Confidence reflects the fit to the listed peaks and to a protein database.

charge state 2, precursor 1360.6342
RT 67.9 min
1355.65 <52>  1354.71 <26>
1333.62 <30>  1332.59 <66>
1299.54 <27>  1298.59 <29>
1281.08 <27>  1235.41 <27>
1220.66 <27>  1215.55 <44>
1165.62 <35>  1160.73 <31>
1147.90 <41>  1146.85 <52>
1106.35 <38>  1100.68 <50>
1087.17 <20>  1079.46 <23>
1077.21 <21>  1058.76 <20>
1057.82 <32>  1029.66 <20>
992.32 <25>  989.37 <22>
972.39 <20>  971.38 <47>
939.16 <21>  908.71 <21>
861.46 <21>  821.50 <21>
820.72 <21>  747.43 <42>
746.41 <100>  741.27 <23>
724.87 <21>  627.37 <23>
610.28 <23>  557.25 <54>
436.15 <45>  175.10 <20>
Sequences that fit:
  AAQENLNTFGLQTPENMDPNVSDSK 90%
Precursor error: +5.3 ppm
Intensity explained: 41%
From protein: Probable JmjC domain-containing histone demethylation protein 2C (Jmjd1c, Q69ZK6)
Location: 340-364
Fragment ions: 436.15 y4, 746.41 y7, 861.46 y8, 992.32 y9, 1106.35 y10, 1235.41 y11, 1332.59 y12, 627.37 b6, 741.27 b7, 989.37 b9, 610.28 b6-NH3, 971.38 b9-H2O, 747.43 y7 isotope, 1333.62 y12 isotope

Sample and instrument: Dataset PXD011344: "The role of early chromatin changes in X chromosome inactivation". Sample: Mus musculus. Sample conditions: strain: TX1072 female embryonic stem cell line or derived clone; material: embryonic stem cell nuclear extract; extract: anti-FLAG immunoprecipitation, on-bead digest. The protein sample was treated with trypsin for digestion. Mass spectrometer: Orbitrap Fusion. Fragmentation method: HCD. Expect fragment mass errors of up to 0.5 m/z.